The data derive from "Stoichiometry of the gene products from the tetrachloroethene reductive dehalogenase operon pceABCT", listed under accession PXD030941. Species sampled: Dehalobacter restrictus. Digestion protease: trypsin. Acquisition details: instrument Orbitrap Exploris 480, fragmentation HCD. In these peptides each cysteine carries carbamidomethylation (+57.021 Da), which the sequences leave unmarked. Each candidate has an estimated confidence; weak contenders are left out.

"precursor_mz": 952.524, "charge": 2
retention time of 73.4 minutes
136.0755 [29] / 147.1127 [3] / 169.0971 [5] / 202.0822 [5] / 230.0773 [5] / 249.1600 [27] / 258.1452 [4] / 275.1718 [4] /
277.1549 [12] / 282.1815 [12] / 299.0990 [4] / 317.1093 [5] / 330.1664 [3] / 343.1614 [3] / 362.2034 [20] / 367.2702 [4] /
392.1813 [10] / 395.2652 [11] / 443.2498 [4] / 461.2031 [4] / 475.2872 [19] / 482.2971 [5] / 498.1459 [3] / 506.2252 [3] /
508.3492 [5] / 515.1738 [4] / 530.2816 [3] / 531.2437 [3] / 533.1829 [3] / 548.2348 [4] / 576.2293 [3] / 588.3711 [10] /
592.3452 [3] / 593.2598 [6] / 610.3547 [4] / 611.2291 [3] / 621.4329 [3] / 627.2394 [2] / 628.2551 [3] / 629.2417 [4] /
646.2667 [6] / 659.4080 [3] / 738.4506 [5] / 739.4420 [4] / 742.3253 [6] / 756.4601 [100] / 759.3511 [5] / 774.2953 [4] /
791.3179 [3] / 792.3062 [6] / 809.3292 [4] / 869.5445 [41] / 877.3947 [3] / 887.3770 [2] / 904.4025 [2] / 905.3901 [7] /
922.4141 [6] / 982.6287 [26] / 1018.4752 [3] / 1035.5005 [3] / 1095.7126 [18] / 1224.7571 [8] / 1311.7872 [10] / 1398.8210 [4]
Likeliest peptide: YLDNSSELIIPAILSQK
Reliability: high, 99%
Modifications: none
Matched intensity: 86%
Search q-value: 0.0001
Organism: Dehalobacter restrictus
Neutral mass: 1903.033 Da
Stretches of unproven order: Y1-L2
Peaks accounted for: 756.46 [y7]; 869.54 [y8]; 136.08 [imm(Y)]; 249.16 [a2]; 982.63 [y9]; 362.20 [y3]; 475.29 [y4]; 1095.71 [y10]; 277.15 [b2]; 282.18 [int(IPA)]; 395.27 [int(IIPA)]; 1311.79 [y12]; 588.37 [y5]; 392.18 [b3]; 1224.76 [y11]; 905.39 [b8-NH3]; 593.26 [b5]; 792.31 [b7-NH3]; 922.41 [b8]; 317.11 [int(DNS)]; 202.08 [int(NS)]; 230.08 [int(DN)]; 482.30 [int(PAILS)]; 738.45 [y7-H2O]; 169.10 [int(PA)]; 1398.82 [y13]; 610.35 [int(PAILSQ)]; 299.10 [int(DNS-H2O)]; 809.33 [b7]; 443.25 [int(SELI)]; 275.17 [y2]; 258.15 [y2-NH3]; 506.23 [b4]; 791.32 [b7-H2O]; 330.17 [int(SEL)]; 1018.48 [b9-NH3]; 659.41 [y6]; 1035.50 [b9]; 147.11 [y1]; 343.16 [int(LDN)]; 576.23 [b5-NH3]; 904.40 [b8-H2O]